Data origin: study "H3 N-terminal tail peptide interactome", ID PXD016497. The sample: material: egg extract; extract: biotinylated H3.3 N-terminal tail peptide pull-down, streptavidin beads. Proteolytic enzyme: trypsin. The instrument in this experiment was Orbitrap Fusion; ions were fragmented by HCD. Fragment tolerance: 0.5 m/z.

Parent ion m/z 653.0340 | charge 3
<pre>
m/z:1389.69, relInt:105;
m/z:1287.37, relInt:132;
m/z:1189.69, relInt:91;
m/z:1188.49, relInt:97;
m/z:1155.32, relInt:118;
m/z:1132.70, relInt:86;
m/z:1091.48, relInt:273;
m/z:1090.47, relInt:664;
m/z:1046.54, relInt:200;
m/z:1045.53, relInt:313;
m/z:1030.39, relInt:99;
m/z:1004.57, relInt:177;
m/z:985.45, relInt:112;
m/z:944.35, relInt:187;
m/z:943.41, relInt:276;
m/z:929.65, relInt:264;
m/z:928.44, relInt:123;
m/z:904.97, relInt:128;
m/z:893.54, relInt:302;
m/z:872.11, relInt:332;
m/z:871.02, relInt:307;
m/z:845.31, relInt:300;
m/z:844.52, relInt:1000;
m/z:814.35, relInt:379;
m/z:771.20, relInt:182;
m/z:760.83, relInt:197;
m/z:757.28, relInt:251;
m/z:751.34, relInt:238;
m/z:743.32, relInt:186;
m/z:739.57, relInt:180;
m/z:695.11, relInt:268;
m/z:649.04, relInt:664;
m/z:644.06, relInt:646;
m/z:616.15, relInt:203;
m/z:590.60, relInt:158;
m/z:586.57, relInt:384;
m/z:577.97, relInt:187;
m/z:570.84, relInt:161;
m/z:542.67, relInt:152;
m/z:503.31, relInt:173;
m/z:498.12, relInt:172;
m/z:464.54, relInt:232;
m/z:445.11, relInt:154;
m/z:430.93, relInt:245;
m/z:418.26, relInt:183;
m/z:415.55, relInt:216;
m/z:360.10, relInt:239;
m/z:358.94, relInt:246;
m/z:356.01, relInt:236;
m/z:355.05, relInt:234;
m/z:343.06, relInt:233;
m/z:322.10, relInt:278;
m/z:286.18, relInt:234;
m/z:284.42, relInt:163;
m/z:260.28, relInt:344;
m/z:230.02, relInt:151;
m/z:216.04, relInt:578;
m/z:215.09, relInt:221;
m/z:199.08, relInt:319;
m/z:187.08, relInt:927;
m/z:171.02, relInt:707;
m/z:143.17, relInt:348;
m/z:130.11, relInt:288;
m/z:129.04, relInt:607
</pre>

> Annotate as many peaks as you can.
129.04 y1-18; 143.17 a2; 171.02 b2; 415.55 y8^2; 418.26 y4; 577.97 y11-18^2; 586.57 y11^2; 644.06 y12^2; 695.11 y13^2; 751.34 y14^2; 844.52 y16^2; 928.44 y9; 929.65 y18^2

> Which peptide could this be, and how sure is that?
{"VAVGELTDEDVKAIVALSK": "secure, 99%"}

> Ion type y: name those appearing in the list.
y4, y8, y9, y11, y12, y13, y14, y16 and y18.

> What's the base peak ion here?
The ion observed at m/z 844.52 is y16^2. It represents the last 16 residues (GELTDEDVKAIVALSK), charge 2+.